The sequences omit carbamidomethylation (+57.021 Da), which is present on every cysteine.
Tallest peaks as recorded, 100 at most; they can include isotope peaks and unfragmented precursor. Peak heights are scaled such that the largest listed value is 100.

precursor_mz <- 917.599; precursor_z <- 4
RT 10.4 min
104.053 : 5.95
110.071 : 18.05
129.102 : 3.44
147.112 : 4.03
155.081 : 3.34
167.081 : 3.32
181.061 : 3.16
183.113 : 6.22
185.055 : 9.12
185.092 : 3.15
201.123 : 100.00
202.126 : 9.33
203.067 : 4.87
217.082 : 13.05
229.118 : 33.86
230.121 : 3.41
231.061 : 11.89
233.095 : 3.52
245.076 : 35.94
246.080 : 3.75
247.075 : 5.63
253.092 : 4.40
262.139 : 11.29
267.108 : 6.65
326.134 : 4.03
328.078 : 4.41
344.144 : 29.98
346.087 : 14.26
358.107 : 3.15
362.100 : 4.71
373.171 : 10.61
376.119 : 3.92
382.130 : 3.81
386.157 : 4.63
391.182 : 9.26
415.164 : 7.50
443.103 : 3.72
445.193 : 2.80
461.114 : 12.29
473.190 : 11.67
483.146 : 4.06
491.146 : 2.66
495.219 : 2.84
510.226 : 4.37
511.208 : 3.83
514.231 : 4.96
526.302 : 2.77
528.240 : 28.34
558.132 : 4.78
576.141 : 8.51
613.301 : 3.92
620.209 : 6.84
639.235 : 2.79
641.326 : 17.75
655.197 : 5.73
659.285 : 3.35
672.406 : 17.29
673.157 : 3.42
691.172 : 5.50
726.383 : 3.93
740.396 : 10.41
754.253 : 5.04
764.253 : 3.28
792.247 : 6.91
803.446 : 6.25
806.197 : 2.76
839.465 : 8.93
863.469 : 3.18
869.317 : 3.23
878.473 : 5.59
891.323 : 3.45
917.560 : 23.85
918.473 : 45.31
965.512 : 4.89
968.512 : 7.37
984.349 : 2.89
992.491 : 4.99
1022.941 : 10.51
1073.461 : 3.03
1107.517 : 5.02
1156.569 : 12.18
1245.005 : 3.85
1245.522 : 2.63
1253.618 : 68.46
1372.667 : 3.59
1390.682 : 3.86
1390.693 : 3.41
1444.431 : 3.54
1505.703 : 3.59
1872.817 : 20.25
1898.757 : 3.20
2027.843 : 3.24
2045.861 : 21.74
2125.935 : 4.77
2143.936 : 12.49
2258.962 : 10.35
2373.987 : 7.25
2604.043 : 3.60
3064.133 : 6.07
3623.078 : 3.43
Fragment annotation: immonium M (104.053), immonium H (110.071), y1-18 (129.102), y1 (147.112), internal-PG (155.081), a2 (201.123), a2 M+1 (202.126), internal-DD-28 (203.067), internal-DE-28 (217.082), b2 (229.118), b2 M+1 (230.121), internal-DD (231.061), internal-DE (245.076), internal-DE M+1 (246.080), internal-MD (247.075), internal-DH (253.092), y2 (262.139), internal-HE (267.108), b3-18 (326.134), b3 (344.144), internal-DDD (346.087), internal-DEM-18 (358.107), internal-MDD (362.100), y3-18 (373.171), internal-DEM (376.119), y3 (391.182), internal-PGME (415.164), a4 (445.193), internal-DDDD (461.114), b4 (473.190), internal-DHDD (483.146), internal-DEMD (491.146), internal-LHED (495.219), y4-18 (510.226), y4-17 (511.208), internal-PGMEV (514.231), y4 (528.240), internal-PGMEVV (613.301), y5 (641.326), y6 (740.396), y7 (839.465), y8 (968.512), y18^2+ (1022.941), y10 (1156.569), y22^2+ (1245.005), y11 (1253.618), y12-18 (1372.667), y12 (1390.682), y13 (1505.703), y16 (1872.817), y18-17 (2027.843), y19-18 (2125.935), y19 (2143.936), y20 (2258.962), y21 (2373.987), y23 (2604.043), y27 (3064.133)
Best candidate: DLDEMDDDDDDDDVGDHDDDHPGMEVVLHEDK - 99%
Molecular formula: C145H211N39O69S2; Calculated monoisotopic mass: 3666.3642 Da; Precursor neutral mass: 3666.367 Da

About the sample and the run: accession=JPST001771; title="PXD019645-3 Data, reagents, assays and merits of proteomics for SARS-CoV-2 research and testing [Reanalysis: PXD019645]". The sample: material: cells. Protease for the digest: trypsin. The measurements were made on Orbitrap Fusion Lumos.